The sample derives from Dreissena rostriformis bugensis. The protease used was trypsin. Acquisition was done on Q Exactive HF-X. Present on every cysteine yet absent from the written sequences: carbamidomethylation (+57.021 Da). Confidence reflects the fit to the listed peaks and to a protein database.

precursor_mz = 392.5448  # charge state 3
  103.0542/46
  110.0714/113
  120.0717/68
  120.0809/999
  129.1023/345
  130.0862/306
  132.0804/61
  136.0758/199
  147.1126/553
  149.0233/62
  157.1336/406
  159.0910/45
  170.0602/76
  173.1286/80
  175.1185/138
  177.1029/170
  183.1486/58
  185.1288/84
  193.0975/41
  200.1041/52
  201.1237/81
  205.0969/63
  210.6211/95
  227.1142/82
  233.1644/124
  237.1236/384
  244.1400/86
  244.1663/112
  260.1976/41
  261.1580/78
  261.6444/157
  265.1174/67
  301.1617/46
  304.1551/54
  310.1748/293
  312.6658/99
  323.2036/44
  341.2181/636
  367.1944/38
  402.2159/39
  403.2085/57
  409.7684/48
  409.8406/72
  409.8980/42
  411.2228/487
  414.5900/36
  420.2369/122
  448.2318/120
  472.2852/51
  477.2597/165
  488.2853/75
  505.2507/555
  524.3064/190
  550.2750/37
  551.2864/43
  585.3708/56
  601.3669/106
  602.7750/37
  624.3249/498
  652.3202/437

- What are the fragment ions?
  [(120.0809, "immonium F"), (129.1023, "y1-H2O"), (130.0862, "y1-NH3"), (136.0758, "immonium Y"), (147.1126, "y1"), (177.1029, "internal GF-CO"), (205.0969, "internal GF"), (227.1142, "b2-NH3"), (233.1644, "internal FI-CO"), (237.1236, "internal TY-CO"), (244.1400, "b2"), (261.1580, "internal FI"), (265.1174, "internal TY"), (301.1617, "b3"), (310.1748, "y2"), (411.2228, "y3"), (420.2369, "a4"), (448.2318, "b4"), (477.2597, "a5"), (505.2507, "b5"), (524.3064, "y4"), (624.3249, "a6"), (652.3202, "b6")]

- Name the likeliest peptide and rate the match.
  SRGFGFITYK
Probability correct: 0.99
Not ruled out: nothing close

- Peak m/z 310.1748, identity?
  At m/z 310.1748: y2, corresponding to the last 2 residues (YK), charge 1+.

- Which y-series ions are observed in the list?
  y1, y2, y3 and y4.

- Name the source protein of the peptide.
  RRM domain-containing protein (DPMN_153994, A0A9D4J5B4, Dreissena polymorpha), residues 55 to 64.